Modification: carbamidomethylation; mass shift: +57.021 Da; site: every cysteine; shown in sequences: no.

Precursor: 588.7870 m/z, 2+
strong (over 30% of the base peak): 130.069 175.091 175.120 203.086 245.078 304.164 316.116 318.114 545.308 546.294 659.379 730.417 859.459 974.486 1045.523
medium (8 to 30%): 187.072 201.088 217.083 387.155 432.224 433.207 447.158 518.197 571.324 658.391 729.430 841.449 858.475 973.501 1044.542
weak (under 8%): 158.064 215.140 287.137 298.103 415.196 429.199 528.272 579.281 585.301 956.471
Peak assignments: 175.120 (y1) | 304.164 (y2) | 433.207 (y3) | 546.294 (y4) | 659.379 (y5) | 730.417 (y6) | 859.459 (y7) | 974.486 (y8) | 1045.523 (y9) | 203.086 (b2) | 318.114 (b3) | 447.158 (b4) | 518.197 (b5) | 287.137 (y2-NH3) | 415.196 (y3-H2O) | 841.449 (y7-H2O) | 956.471 (y8-H2O) | 175.091 (a2) | 187.072 (int. AD) | 201.088 (int. EA) | 217.083 (int. DE-CO) | 245.078 (int. DE) | 298.103 (int. ADE-H2O) | 316.116 (int. ADE) | 387.155 (int. ADEA) | 429.199 (int. DEAI)
Assignment: MADEAILQ[Deamidated]ER - near certain
Mods: deamidation on Q8 | Precursor mass error: +8.7 ppm | From protein: Nuclear receptor coactivator 5 (NCOA5, Q9HCD5) | Residues: 316-325 | Neutral mass: 1175.559 Da

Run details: Source organism: Homo sapiens. Protease: trypsin. Fragmentation type: HCD.